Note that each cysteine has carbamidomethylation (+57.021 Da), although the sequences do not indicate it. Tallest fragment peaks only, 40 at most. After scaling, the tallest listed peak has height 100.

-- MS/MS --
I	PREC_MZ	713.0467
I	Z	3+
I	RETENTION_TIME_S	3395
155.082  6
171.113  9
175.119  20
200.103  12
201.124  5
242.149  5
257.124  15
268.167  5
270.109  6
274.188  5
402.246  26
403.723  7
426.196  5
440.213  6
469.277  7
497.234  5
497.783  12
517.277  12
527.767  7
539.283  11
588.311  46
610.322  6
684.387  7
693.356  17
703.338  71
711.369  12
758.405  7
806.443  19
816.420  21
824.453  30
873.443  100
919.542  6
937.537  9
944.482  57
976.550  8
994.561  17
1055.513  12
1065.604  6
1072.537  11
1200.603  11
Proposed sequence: IGPDGVATLLGAQAGLDADQVR
Conf.: 99%
Also possible: -
Modifications: none | Elemental formula: C91H153N27O32 | Precursor error: +0.4 ppm | Backbone bonds with an ion: 19 of 21 | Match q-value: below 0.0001 | Species: Frankia alni | Stretches of unproven order: I1-G2, D4-G5
Interpreted peaks: y8 873.443, y6 703.338, y9 944.482, y5 588.311, b9 824.453, y3 402.246, y7 816.420, y1 175.119, b9-H2O 806.443, b8-H2O 693.356, b11 994.561, int. GAQ 257.124, y10-NH3 1055.513, y4 517.277, b8 711.369, int. AQ 200.103, b6 539.283, y10 1072.537, y12 1200.603, b10 937.537, b2 171.113, b11-H2O 976.550, y10-H2O^2 527.767, b12 1065.604, b5 440.213, int. GPD 270.109, b7 610.322, int. GP 155.082, b3 268.167, y2 274.188, int. LGA 242.149

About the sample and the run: organism=Frankia alni ACN14a. Sample details: strain: ACN14a. The proteins had been digested by trypsin. Data acquired on Q Exactive.